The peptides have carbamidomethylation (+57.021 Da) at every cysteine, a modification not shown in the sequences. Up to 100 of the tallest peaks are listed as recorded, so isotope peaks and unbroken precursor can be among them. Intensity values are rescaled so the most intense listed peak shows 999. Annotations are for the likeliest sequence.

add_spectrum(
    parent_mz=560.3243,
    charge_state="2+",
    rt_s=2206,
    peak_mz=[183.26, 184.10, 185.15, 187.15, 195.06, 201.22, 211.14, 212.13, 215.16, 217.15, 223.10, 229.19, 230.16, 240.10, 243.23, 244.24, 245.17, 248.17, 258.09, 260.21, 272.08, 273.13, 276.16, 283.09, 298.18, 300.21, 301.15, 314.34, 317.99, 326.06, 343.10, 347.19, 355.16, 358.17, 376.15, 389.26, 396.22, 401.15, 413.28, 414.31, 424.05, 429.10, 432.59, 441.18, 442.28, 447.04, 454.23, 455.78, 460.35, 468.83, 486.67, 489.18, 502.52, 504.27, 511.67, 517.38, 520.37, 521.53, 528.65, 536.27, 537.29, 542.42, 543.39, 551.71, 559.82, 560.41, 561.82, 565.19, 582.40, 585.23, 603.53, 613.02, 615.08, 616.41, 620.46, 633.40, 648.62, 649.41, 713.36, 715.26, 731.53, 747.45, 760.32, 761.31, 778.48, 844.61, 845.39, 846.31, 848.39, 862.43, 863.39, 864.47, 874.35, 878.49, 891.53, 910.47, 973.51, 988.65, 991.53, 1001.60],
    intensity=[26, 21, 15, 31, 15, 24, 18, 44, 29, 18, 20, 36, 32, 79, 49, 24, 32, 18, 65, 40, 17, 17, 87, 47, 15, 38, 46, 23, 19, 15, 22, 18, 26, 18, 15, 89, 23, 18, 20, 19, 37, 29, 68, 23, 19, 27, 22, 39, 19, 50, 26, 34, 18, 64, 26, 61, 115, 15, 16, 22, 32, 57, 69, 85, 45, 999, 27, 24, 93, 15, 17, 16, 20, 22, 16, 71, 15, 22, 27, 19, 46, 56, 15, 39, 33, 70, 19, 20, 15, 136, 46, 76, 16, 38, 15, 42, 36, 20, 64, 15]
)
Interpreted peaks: 248.17 (a2); 276.16 (y2 or b2); 389.26 (y3 or b3); 504.27 (b4); 551.71 (precursor-H2O(2+)); 616.41 (y5); 973.51 (b8); 991.53 (y8)
Candidate: KFIDQVIEK, 99%
Modified residues: none | Formula: C52H86N12O15 | Calculated monoisotopic mass: 1118.6336 Da | Mass error: +0.4 ppm | Bond coverage: 3 of 8 | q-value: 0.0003 | Observed mass: 1118.634 Da | Order taken from the database: F2-D4, Q5-E8

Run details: Biological source: Mus musculus. Protein digestion was performed with trypsin. Spectra were recorded on Orbitrap Eclipse using HCD fragmentation. Fragments were measured at unit resolution, so match them within 0.5 m/z.